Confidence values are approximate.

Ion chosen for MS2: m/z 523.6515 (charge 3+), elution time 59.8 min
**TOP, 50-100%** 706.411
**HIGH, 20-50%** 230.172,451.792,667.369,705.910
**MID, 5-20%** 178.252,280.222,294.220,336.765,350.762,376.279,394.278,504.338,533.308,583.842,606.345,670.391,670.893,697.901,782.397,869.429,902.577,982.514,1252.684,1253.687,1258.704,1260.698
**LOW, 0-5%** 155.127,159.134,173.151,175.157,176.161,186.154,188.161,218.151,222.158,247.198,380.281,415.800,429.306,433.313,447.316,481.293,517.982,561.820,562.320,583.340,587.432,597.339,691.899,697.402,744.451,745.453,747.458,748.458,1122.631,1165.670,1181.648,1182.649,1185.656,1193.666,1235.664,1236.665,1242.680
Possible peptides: {"[TMT6plex]-K[TMT6plex]LSDM[Dioxidation]GAK[TMT6plex]": 0.90}
Chemical formula: C59[13C]12H124N13[15N]3O20S
Precursor mass error: +7.3 ppm
Intensity explained: 39%
Protein's organism: Desulfitobacterium hafniense
Order not fixed by the main ion series: none
Interpreted peaks: 376.279 is y1 +K[TMT6plex]; 447.316 is y2 +A; 504.338 is y3 +G; 667.369 is y4 +M[Dioxidation]; 782.397 is y5 +D; 869.429 is y6 +S; 982.514 is y7 +L; 587.432 is b1 +[TMT6plex]-K[TMT6plex]; 294.220 is b1(2+); 350.762 is b2(2+) +L; 394.278 is b3(2+) +S; 902.577 is b4 +D; 451.792 is b4(2+); 533.308 is b5(2+) +M[Dioxidation]; 1122.631 is b6 +G; 561.820 is b6(2+); 1193.666 is b7 +A; 597.339 is b7(2+); 429.306 is y2-H2O; 1165.670 is a7; 230.172 is whole tag; 562.320 is b6(2+) isotope

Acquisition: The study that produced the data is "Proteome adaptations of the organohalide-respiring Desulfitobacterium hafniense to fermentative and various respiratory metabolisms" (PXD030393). The sample analysed here came from Desulfitobacterium hafniense DCB-2. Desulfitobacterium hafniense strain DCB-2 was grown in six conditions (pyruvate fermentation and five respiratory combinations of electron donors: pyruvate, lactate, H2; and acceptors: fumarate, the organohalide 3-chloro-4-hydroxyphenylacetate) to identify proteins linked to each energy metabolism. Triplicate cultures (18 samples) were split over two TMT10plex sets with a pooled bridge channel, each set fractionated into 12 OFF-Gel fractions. Recorded for this sample: strain: DCB-2; material: cells; extract: OFF-Gel peptide fraction; fraction: 11. The digesting enzyme was trypsin. Spectra from Orbitrap Fusion Lumos, fragmentation method HCD.